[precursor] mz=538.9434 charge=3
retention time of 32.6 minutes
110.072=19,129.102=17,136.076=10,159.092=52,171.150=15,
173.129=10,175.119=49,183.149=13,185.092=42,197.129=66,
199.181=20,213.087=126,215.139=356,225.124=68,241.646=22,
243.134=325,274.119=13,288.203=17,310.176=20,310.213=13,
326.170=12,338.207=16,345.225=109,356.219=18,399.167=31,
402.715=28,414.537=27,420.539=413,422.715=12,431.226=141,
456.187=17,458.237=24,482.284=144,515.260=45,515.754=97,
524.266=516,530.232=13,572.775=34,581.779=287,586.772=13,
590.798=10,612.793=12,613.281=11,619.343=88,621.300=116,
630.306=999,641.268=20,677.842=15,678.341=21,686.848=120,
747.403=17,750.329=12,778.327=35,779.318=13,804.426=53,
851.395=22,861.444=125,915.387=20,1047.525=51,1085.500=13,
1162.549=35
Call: ELLPDWGGQHHGLR, secure
Modified residues: none; Error: +1.3 ppm
Annotation:
110.072	Imm-H
159.092	Imm-W
175.119	y1
185.092	internal-PD-28
213.087	internal-PD
215.139	a2
225.124	b2-18
241.646	y4^2
243.134	b2
288.203	y2
310.176	y5^2
326.170	internal-LPD
338.207	b3-18
345.225	y3
356.219	b3
399.167	internal-PDW
402.715	y7^2
420.539	y11^3
422.715	y8-17^2
431.226	y8^2
456.187	internal-PDWG
458.237	y12^3
482.284	y4
515.754	y9-17^2
524.266	y9^2
572.775	y10-18^2
581.779	y10^2
619.343	y5
621.300	y11-18^2
630.306	y11^2
641.268	internal-PDWGGQ
677.842	y12-18^2
678.341	y12-18^2 13C
686.848	y12^2
747.403	y6
804.426	y7
861.444	y8
1047.525	y9
1162.549	y10

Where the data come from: Recorded for this sample: run type: standard. Ions fragmented via HCD. Sample: chemically synthesised peptides.